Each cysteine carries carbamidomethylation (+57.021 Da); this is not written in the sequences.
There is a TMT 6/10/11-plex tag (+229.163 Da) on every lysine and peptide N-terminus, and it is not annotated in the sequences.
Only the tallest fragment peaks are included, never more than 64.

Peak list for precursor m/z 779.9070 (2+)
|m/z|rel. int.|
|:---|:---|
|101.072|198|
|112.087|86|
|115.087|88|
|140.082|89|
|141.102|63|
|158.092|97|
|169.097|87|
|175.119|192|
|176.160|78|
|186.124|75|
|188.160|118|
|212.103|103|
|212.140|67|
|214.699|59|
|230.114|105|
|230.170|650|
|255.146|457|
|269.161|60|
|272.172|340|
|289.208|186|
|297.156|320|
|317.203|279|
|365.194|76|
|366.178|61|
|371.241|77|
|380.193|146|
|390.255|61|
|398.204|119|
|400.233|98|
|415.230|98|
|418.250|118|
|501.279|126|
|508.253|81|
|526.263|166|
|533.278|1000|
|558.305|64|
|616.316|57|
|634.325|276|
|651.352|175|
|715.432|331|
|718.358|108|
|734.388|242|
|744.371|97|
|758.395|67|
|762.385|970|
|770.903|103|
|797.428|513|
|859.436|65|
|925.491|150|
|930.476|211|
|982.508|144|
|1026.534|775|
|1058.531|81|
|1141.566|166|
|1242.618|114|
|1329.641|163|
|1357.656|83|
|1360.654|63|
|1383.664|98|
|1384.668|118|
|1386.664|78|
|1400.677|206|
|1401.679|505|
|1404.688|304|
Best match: STDTQPAQTQPR (99%)
Calculated monoisotopic mass: 1557.7950 Da; Error: +2.9 ppm; Share of listed intensity explained: 70%; Cleavages seen: 11 of 11; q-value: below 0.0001; From protein: Alpha-protein kinase 3 (Alpk3, Q924C5); Position in protein: 361-372; Organism: Mus musculus; Observed mass: 1557.799 Da; Order not shown by the fragments: none
Explained peaks: 533.28 b3; 762.39 b5; 1026.53 y9; 230.17 whole tag; 797.43 y7; 255.15 y2-NH3; 272.17 y2; 297.16 internal QPA; 317.20 b1; 634.33 b4; 734.39 a5; 930.48 b7; 101.07 Imm-Q; 175.12 y1; 289.21 a1; 1141.57 y10; 526.26 internal PAQTQ; 925.49 y8; 501.28 y4; 398.20 internal TQPA; 418.25 b2; 1242.62 y11; 230.11 internal TQ; 212.10 internal TQ-H2O; 770.90 prec-H2O(2+); 400.23 y3; 744.37 b5-H2O; 158.09 y1-NH3; 169.10 internal PA; 112.09 Imm-R-NH3; 1058.53 b8; 859.44 b6; 141.10 internal PA-CO; 390.26 a2; 616.32 b4-H2O

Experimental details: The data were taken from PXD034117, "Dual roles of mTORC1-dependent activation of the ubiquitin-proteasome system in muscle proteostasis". In terms of species, the sample is from Mus musculus. Sample conditions: material: skeletal muscle. Digestion protease: trypsin. The experiment used Q Exactive HF as its mass spectrometer.